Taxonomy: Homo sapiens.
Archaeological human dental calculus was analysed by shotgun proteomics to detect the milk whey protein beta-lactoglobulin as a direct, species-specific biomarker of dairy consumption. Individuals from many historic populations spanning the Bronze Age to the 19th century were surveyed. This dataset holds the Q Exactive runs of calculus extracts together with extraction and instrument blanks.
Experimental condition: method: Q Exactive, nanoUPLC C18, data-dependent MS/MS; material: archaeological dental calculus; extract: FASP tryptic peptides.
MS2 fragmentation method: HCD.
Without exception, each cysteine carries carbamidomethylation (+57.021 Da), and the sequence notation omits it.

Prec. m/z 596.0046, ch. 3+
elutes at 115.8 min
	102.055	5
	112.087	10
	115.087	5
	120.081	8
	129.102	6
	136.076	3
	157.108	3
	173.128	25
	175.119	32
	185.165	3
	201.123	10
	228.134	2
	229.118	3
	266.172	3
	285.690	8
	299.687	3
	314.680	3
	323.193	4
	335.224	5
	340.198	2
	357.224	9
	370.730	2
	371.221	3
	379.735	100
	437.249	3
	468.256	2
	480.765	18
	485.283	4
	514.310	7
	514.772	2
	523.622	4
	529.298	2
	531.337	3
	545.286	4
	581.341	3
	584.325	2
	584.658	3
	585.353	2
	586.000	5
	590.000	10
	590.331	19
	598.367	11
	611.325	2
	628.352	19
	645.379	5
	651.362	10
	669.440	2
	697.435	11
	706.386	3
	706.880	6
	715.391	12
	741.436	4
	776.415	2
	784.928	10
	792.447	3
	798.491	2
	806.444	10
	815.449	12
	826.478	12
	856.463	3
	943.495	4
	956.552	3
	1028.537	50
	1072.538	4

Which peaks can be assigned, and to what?
| m/z | ion |
|---|---|
| 175.119 | y1 +R |
| 531.337 | y4 +SLR |
| 266.172 | y4^2 |
| 645.379 | y5 +N |
| 323.193 | y5^2 |
| 379.735 | y6^2 +I |
| 437.249 | y7^2 +D |
| 480.765 | y8^2 +S |
| 545.286 | y9^2 +E |
| 651.362 | y11^2 +LV |
| 715.391 | y12^2 +Q |
| 529.298 | y13^3 +R |
| 201.123 | b2 +SL |
| 357.224 | b3 +R |
| 485.283 | b4 +Q |
| 598.367 | b5 +L |
| 299.687 | b5^2 |
| 697.435 | b6 +V |
| 826.478 | b7 +E |
| 1028.537 | b9 +SD |
| 514.772 | b9^2 |
| 806.444 | b14^2 |
| 157.108 | y1-H2O |
| 514.310 | y4-NH3 |
| 628.352 | y5-NH3 |
| 314.680 | y5-NH3^2 |
| 741.436 | y6-NH3 |
| 370.730 | y6-H2O^2 |
| 371.221 | y6-NH3^2 |
| 856.463 | y7-NH3 |
| 943.495 | y8-NH3 |
| 1072.538 | y9-NH3 |
| 706.386 | y12-H2O^2 |
| 706.880 | y12-NH3^2 |
| 784.928 | y13-NH3^2 |
| 340.198 | b3-NH3 |
| 468.256 | b4-NH3 |
| 581.341 | b5-NH3 |
| 173.128 | a2 |
| 669.440 | a6 |
| 590.000 | p-H2O^3 |
| 590.331 | p-NH3^3 |
| 228.134 | int(IN) |
| 229.118 | int(VE) |
| 102.055 | imm E |
| 112.087 | imm R-NH3 |

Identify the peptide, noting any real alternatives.
SLRQLVESDINSLRR (confident)